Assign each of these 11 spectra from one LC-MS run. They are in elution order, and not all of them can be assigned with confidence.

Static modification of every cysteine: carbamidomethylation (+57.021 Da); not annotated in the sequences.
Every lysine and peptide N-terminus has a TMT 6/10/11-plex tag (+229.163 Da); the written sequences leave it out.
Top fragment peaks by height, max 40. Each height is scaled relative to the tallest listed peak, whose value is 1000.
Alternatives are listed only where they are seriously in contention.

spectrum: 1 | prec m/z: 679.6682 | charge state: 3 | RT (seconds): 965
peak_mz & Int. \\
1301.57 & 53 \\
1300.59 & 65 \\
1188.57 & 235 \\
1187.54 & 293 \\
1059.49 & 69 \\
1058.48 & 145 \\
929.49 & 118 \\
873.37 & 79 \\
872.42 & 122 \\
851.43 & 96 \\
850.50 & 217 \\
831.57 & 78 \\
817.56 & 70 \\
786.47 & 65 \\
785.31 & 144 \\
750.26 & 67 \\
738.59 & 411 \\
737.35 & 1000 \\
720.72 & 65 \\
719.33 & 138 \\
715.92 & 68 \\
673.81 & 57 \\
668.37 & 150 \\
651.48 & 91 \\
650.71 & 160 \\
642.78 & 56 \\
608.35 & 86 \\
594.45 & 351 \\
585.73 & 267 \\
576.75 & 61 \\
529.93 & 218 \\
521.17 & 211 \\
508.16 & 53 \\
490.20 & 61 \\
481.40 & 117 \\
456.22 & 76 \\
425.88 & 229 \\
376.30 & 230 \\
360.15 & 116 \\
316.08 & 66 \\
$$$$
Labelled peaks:
- 376.30: y1
- 425.88: y5++
- 456.22: b6-H2O++
- 481.40: y6-H2O++
- 508.16: b2
- 529.93: b7++
- 585.73: b8-H2O++ or b8-NH3++
- 594.45: b8++
- 608.35: y3
- 650.71: b9++
- 673.81: prec-H2O+++
- 719.33: y4-H2O
- 737.35: y4
- 785.31: b4
- 786.47: b4 isotope
- 831.57: b12++
- 850.50: y5
- 851.43: y5 isotope
- 872.42: b5
- 873.37: b5 isotope
- 929.49: b6
- 1058.48: b7
- 1059.49: b7 isotope
- 1187.54: b8
- 1188.57: b8 isotope
- 1300.59: b9
- 1301.57: b9 isotope
Sequence: YDYNSGEELES[Dehydrated]YK (0.65) / YDYNSGEELE[Dehydrated]SYK (0.10)
Measured neutral mass: 2035.983 Da

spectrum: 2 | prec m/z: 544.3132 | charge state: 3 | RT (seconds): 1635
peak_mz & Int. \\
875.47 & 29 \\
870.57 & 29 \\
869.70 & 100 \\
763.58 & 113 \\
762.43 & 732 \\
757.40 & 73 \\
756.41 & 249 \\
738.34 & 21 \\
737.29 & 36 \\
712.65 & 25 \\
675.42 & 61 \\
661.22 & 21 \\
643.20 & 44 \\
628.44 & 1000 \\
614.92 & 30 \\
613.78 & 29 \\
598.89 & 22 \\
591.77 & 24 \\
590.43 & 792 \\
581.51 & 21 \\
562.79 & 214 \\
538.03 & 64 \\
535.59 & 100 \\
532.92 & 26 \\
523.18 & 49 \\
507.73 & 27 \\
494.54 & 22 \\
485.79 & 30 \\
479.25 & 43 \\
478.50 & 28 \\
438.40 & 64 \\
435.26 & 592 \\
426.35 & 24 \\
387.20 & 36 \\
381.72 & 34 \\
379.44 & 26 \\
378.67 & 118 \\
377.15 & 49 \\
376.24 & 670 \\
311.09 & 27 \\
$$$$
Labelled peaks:
- 376.24: y1
- 377.15: y1 isotope
- 378.67: b5++
- 381.72: y5++
- 435.26: b6++
- 438.40: y6++
- 562.79: b9++
- 628.44: b10++
- 675.42: y4
- 756.41: b5
- 757.40: b5 isotope
- 762.43: y5
- 763.58: y5 isotope
- 869.70: b6
- 870.57: b6 isotope
- 875.47: y6
Sequence: EIGNIISD[Dehydrated]AMK (0.80) / EIGNIIS[Dehydrated]DAMK (0.10)
Measured neutral mass: 1629.918 Da

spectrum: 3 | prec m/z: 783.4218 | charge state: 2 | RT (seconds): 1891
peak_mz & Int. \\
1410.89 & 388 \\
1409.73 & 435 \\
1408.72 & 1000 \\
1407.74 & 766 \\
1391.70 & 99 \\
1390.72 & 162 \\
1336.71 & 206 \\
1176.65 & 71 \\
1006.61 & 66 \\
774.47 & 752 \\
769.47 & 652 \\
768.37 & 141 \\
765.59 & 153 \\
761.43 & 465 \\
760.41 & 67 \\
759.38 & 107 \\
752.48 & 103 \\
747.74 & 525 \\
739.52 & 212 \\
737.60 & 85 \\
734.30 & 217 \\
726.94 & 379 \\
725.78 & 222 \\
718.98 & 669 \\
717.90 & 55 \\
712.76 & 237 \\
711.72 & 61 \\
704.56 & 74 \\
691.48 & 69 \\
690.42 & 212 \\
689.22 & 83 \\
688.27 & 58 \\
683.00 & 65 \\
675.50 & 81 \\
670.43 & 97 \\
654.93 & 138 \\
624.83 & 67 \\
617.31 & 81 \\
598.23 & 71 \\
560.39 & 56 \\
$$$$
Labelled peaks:
- 670.43: b4-H2O
- 688.27: b4
- 774.47: prec-H2O++
- 1006.61: y9
- 1176.65: y11
Sequence: CGLQFLGN[Deamidated]IASR (0.20) / CGLQ[Deamidated]FLGNIASR (0.10)
Measured neutral mass: 1564.829 Da

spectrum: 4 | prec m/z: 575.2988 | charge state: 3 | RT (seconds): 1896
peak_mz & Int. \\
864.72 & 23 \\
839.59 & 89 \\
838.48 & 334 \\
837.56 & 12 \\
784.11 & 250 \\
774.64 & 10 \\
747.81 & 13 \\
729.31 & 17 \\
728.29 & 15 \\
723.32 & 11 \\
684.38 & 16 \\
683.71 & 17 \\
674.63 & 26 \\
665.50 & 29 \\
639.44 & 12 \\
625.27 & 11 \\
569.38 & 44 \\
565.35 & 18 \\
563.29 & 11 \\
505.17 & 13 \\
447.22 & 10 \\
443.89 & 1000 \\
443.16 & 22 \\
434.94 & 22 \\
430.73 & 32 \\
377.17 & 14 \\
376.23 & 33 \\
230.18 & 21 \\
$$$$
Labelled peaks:
- 376.23: y1
- 430.73: b5++
- 569.38: prec-H2O+++
Sequence: FQAFDWGSSAK and a sodium ion in place of a proton (+21.982 Da), position not fixed by the fragments (0.40)
Measured neutral mass: 1722.875 Da

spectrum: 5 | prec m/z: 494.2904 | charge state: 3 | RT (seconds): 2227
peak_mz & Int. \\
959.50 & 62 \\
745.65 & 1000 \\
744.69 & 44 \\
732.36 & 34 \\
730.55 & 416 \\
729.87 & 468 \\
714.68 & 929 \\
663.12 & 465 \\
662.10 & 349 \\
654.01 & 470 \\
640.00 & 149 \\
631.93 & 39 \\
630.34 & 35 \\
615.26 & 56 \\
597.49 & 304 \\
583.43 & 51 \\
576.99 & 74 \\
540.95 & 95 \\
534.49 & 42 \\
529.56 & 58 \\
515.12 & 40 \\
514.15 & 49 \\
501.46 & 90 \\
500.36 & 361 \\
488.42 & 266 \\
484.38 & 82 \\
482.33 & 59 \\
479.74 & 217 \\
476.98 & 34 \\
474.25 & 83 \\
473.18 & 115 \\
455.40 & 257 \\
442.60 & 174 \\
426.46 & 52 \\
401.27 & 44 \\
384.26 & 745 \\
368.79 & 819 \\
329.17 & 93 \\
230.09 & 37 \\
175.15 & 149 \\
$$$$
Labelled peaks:
- 175.15: y1
- 329.17: b1
- 384.26: b5++
- 401.27: y3
- 426.46: y7++
- 442.60: b2
- 476.98: y8++
- 488.42: prec-H2O+++
- 500.36: y4
- 529.56: b3
- 540.95: b8++
- 576.99: y10++
- 597.49: b9++
- 615.26: y5
- 630.34: b4
- 654.01: b10++
- 714.68: y6
Sequence: VLSTDVDVILR and a sodium ion in place of a proton (+21.982 Da), position not fixed by the fragments (0.90)
Measured neutral mass: 1479.849 Da

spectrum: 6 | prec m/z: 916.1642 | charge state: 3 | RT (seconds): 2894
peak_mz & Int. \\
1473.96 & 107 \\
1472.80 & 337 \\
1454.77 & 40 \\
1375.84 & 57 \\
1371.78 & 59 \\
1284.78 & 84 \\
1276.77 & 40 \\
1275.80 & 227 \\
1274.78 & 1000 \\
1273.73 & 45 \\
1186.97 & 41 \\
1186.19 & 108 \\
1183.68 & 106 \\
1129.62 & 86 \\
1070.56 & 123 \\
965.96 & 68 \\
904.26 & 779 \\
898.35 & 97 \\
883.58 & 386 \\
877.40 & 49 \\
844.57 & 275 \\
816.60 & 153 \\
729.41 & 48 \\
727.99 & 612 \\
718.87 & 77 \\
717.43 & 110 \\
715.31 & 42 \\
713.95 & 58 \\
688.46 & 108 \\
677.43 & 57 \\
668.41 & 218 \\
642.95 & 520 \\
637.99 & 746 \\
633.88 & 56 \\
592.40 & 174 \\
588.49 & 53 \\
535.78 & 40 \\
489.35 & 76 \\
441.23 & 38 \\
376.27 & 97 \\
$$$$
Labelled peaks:
- 376.27: y1
- 489.35: y2
- 535.78: b7++
- 588.49: y3
- 592.40: b8++
- 637.99: y9++
- 642.95: b9++
- 677.43: b10-H2O++
- 688.46: y10++
- 715.31: b4
- 717.43: y4
- 727.99: b11-H2O++
- 816.60: y5
- 844.57: b5
- 965.96: b15++
- 1070.56: b7
- 1129.62: b18++
- 1183.68: b8
- 1186.19: b19++
- 1274.78: y9
- 1275.80: y9 isotope
- 1284.78: b9
- 1371.78: b10
- 1375.84: y10
- 1454.77: b11-H2O
- 1472.80: b11
- 1473.96: b11 isotope
Sequence: VEEQEPELTSTPN[Deamidated]FVVEVIK (0.95)
Formula: C118[13C]8H202N24[15N]2O41
Mass error: -0.8 ppm
Cleavages seen: 12 of 19
Measured neutral mass: 2745.471 Da

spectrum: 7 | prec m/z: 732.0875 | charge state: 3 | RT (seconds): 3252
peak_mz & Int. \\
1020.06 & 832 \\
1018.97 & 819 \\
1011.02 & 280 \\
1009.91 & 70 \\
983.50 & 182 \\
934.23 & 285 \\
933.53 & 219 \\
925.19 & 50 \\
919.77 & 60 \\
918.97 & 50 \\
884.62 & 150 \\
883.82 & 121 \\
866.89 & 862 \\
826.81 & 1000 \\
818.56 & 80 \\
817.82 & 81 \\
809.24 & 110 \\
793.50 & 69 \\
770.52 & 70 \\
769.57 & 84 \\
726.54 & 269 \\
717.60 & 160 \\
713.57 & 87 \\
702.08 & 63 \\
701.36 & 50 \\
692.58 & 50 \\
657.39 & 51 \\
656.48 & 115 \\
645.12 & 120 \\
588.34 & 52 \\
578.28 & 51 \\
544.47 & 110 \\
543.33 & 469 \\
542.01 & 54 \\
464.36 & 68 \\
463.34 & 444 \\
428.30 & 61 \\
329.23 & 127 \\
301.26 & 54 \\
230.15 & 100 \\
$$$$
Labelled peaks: no assignments
Sequence: unknown
Measured neutral mass: 2193.241 Da

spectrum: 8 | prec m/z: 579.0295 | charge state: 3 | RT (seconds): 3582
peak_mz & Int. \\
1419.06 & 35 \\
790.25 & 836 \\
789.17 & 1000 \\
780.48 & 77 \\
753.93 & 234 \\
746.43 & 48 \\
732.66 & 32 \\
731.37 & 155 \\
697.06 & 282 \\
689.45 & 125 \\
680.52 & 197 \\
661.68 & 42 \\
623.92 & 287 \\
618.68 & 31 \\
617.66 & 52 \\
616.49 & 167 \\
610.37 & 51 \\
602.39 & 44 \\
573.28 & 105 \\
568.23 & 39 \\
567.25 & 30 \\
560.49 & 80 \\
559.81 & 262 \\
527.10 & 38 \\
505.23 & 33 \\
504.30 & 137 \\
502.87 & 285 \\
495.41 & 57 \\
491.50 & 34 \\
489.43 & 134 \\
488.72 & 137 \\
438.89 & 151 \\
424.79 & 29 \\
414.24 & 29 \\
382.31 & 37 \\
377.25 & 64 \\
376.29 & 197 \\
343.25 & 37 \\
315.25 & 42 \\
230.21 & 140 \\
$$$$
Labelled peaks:
- 315.25: a1
- 343.25: b1
- 376.29: y1
- 377.25: y1 isotope
- 414.24: b2
- 489.43: y2
- 491.50: y6++
- 502.87: b7++
- 559.81: b8++
- 573.28: prec-H2O+++
- 623.92: b9++
- 661.68: y9++
- 680.52: b10++
- 697.06: y10++
- 731.37: y4
Sequence: IALLNVELELK with a sodium ion in place of a proton (+21.982 Da); the site is not settled (0.40) / LPHSVLLEIQK (0.15)
Measured neutral mass: 1734.067 Da

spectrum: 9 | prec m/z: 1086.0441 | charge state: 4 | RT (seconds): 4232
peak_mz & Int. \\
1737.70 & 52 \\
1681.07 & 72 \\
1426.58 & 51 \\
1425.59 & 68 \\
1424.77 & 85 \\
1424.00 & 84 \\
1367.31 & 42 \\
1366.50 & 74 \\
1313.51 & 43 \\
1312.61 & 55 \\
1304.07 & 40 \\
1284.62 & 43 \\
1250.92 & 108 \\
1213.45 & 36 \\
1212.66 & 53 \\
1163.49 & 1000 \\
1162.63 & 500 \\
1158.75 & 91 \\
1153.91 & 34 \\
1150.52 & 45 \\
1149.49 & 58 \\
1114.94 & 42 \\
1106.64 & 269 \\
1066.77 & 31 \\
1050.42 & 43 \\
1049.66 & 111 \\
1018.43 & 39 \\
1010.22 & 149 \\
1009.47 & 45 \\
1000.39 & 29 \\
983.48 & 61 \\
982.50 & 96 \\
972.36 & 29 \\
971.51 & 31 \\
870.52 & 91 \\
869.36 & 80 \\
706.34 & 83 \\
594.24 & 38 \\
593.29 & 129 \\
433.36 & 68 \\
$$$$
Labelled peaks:
- 433.36: y2
- 593.29: y3
- 594.24: y3 isotope
- 706.34: y4
- 869.36: y5
- 870.52: b13++
- 971.51: b15++
- 982.50: y6
- 983.48: y6 isotope
- 1009.47: y15++
- 1049.66: b17++
- 1162.63: b19++
- 1163.49: y18-H2O++ or y18-NH3++
- 1284.62: b21++
- 1424.00: b23++
Sequence: NMQEPIALHEMDTSN[Deamidated]GVLLPFYDPDTSIIYLCGK (0.70) / N[Deamidated]MQEPIALHEMDTSNGVLLPFYDPDTSIIYLCGK (0.05)
Measured neutral mass: 4340.147 Da

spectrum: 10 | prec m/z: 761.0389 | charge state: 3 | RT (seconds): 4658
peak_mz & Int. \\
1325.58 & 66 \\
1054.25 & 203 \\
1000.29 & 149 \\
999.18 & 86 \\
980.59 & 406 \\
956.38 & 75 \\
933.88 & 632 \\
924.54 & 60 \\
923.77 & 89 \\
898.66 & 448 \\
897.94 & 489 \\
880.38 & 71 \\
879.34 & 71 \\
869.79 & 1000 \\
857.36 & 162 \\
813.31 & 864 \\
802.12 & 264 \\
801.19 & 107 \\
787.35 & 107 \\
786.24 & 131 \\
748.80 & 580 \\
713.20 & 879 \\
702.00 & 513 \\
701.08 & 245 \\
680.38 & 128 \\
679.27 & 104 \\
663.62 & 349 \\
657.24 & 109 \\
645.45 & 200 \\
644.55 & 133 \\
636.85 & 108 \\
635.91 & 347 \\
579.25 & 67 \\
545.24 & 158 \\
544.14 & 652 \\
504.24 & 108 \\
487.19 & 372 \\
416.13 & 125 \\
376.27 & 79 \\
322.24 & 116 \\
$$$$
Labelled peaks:
- 416.13: y3
- 487.19: y4
- 544.14: y5
- 545.24: y5 isotope
- 657.24: y6
- 663.62: b9++
- 713.20: b10++
- 748.80: b11++
- 786.24: y7
- 813.31: b12++
- 857.36: y8
- 869.79: b13++
- 897.94: b14++
- 933.88: b15++
- 956.38: y9
- 999.18: b16++
- 1325.58: b9
Sequence: DVQNTFYDIVAELGAMEH (0.90)
Formula: C98[13C]4H154N23[15N]O33S
Mass error: +0.6 ppm
Cleavages seen: 8 of 17
Measured neutral mass: 2280.095 Da

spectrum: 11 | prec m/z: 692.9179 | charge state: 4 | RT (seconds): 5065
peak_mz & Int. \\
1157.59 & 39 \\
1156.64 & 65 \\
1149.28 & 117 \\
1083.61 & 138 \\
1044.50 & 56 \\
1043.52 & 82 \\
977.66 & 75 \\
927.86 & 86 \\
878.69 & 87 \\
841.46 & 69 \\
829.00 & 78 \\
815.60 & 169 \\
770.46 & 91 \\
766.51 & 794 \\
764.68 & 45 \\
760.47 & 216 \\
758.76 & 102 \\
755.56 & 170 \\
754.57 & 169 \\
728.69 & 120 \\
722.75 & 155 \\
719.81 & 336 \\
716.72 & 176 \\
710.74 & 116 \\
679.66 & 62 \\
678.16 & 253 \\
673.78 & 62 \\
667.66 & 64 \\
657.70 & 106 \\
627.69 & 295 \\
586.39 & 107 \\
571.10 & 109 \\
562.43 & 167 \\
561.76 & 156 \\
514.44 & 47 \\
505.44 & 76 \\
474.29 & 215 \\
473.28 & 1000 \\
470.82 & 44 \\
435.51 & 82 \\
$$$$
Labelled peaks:
- 470.82: b8++
- 473.28: y2
- 474.29: y2 isotope
- 514.44: b9++
- 571.10: b3 or b10++
- 586.39: y3
- 627.69: b11++
- 657.70: y10++
- 678.16: b12++
- 719.81: b13-H2O++
- 728.69: b13++
- 758.76: y12++
- 770.46: b6
- 841.46: a7
- 927.86: b17++
Sequence: LLDAAGVASLLTTAEVVVTEIPK (0.90)
Formula: C120[13C]8H220N26[15N]2O38
Mass error: +2.6 ppm
Cleavages seen: 9 of 22
Measured neutral mass: 2767.642 Da

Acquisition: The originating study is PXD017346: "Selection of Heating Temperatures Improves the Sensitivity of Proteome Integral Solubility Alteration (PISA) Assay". Sampled organism(s): Homo sapiens. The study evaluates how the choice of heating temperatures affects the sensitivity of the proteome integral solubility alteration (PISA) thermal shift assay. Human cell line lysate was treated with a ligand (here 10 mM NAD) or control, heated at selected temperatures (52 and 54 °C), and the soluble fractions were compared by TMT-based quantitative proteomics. Sample conditions: material: cell line lysate. The protease used was trypsin. Instrument = Orbitrap Fusion; fragmentation = CID. The fragment scans are low resolution (about ±0.5 m/z).